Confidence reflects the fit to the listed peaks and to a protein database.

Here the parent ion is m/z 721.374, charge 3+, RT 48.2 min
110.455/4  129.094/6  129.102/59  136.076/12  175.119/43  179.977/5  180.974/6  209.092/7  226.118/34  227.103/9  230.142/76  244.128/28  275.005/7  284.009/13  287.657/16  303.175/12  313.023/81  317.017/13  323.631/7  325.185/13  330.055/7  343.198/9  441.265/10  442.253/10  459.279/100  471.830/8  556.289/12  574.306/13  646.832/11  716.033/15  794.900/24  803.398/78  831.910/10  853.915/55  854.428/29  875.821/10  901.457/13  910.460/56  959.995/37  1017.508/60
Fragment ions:
136.076: immonium Y
175.119: y1
226.118: b2-H2O
227.103: b2-NH3
230.142: y3++
244.128: b2
287.657: y4++
325.185: b3-H2O
343.198: b3
441.265: y3-H2O
442.253: y3-NH3
459.279: y3
574.306: y4
646.832: y10++
794.900: b14++
803.398: y13++
853.915: y14++
901.457: y15-H2O++
910.460: y15++
959.995: y16++
1017.508: y17++
What it could be: {"KDVLTPSEAYEELLN[Deamidated]QRR": "confident"}
Molecular formula: C93H152N26O33
Monoisotopic mass: 2161.1015 Da
Cleavages seen: 9 of 17
Organism: Homo sapiens
Precursor neutral mass: 2161.100 Da

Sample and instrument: The sample was obtained from Homo sapiens. The digestion used trypsin. The method of fragmentation was HCD.